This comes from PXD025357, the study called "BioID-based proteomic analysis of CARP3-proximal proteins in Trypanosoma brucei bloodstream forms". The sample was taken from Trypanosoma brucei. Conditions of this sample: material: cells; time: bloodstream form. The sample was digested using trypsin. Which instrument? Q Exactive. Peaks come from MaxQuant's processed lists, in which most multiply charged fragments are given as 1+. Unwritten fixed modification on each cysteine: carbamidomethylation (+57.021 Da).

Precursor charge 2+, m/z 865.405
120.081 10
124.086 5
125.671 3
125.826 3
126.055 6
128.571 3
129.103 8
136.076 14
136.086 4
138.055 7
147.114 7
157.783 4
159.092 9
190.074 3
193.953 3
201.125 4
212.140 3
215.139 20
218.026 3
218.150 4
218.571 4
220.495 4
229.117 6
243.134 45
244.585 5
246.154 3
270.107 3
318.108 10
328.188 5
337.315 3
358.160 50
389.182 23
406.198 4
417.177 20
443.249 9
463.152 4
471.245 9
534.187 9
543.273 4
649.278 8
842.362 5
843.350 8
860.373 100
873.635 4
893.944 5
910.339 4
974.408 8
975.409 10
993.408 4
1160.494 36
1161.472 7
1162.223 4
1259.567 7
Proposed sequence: LEDLVWNPNSQDDGK [99%]
Molecular formula: C74H112N20O28; Theoretical neutral mass: 1728.7955 Da; Matched intensity: 64%; Bonds covered: 8 of 14; Organism: Trypanosoma brucei; Observed mass: 1728.795 Da; Order not shown by the fragments: L1-E2, P8-N9, S10-G14
Fragment ions: 147.114 is y1, 649.278 is y6, 860.373 is y8, 974.408 is y9, 1160.494 is y10, 1259.567 is y11, 243.134 is b2, 358.160 is b3, 471.245 is b4, 129.103 is y1-H2O, 842.362 is y8-H2O, 843.350 is y8-NH3, 215.139 is a2, 443.249 is a4, 201.125 is int DL-CO, 229.117 is int DL, 328.188 is int DLV, 159.092 is imm. W, 975.409 is y9 isotope